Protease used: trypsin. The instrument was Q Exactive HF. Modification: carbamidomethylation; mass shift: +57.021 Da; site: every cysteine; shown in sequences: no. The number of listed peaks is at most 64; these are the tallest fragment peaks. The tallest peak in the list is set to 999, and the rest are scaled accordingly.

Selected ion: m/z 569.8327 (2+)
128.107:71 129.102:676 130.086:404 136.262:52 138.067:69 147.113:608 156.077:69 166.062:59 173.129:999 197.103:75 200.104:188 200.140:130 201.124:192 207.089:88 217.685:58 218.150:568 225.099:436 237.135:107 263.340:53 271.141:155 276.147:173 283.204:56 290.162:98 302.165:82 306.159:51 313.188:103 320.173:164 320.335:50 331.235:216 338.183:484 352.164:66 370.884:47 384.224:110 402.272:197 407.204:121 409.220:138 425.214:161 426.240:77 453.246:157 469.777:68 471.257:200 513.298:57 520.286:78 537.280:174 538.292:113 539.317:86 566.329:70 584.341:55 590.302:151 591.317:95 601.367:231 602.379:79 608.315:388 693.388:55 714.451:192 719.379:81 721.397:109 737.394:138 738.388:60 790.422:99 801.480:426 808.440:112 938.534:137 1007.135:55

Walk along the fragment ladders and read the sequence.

Precursor m/z 569.8327, charge 2+, neutral mass 1137.651 Da.

y fragments, read from the C-terminus, starting with one water and one proton (19.018):
y1 147.113: +128.095 = K
y2 218.150: +71.037 = A
y3 331.235: +113.085 = L/I
y4 402.272: +71.037 = A
y6 601.367: +199.095 = possibly A + Q
y7 714.451: +113.084 = L/I
y8 801.480: +87.029 = S
y9 938.534: +137.054 = H
Subtract the last y ion from the whole peptide (MH+): 200.12 = possibly L/I + S, or T + V

b-ion ladder, read starting at the N-terminus, from a single proton (1.007):
b2 201.124: +200.117 = possibly L/I + S, or T + V
b3 338.183: +137.059 = H
b4 425.214: +87.031 = S
b ion 737.394: +312.180 = a gap that this step does not resolve
b ion 808.440: +71.046 = A
Last b ion to MH+ minus water: 312.21 = a gap consistent with R + R

These singly charged ions give only part of the sequence: <200.117>HSL<199.095>ALAK. L = Leu or Ile.

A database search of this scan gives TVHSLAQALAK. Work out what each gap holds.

TV accounts for the 200.117 gap (calc. 200.116).
AQ accounts for the 199.095 gap (calc. 199.096).
Whole peptide: calculated 1137.651 Da, measured 1137.651.

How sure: confident
Identified fragments: y1-18 = 129.102; y1-17 = 130.086; y1 = 147.113; a2 = 173.129; HS-28 internal = 197.103; AQ internal = 200.104; y2-18 = 200.140; b2 = 201.124; HS-18 internal = 207.089; y2 = 218.150; HS internal = 225.099; VH internal = 237.135; AQA internal = 271.141; LAQ internal = 313.188; b3-18 = 320.173; y3 = 331.235; b3 = 338.183; LAQA internal = 384.224; y4 = 402.272; b4-18 = 407.204; HSLA internal = 409.220; b4 = 425.214; y9^2+ = 469.777; y5-17 = 513.298; b5-18 = 520.286; y6-17 = 584.341; y6 = 601.367; y7 = 714.451; b7-18 = 719.379; b7 = 737.394; b8-18 = 790.422; y8 = 801.480; b8 = 808.440; y9 = 938.534